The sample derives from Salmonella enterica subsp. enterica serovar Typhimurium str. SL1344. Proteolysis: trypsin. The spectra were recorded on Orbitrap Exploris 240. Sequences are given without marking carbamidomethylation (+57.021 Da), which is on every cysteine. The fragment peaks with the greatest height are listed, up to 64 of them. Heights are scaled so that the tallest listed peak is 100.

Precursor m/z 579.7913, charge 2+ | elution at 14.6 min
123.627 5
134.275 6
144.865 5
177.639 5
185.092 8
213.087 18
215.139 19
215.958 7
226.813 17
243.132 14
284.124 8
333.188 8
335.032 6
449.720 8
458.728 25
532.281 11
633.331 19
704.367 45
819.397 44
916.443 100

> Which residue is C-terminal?
Arginine, R.

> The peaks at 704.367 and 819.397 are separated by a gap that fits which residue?
It works out to 115.030, which fits aspartate (D) (residue mass 115.027).

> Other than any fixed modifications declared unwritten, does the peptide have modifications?
No, none.

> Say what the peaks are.
185.09: int. PD-CO, 213.09: int. PD, 215.14: a2+, 243.13: b2+, 284.12: int. PDA, 333.19: y3+, 449.72: y9-H2O++, 458.73: y9++, 532.28: y5+, 633.33: y6+, 704.37: y7+, 819.40: y8+, 916.44: y9+

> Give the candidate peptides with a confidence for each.
IEPDATQATGR
Est. probability: 99%

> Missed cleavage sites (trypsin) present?
Missed cleavages: none.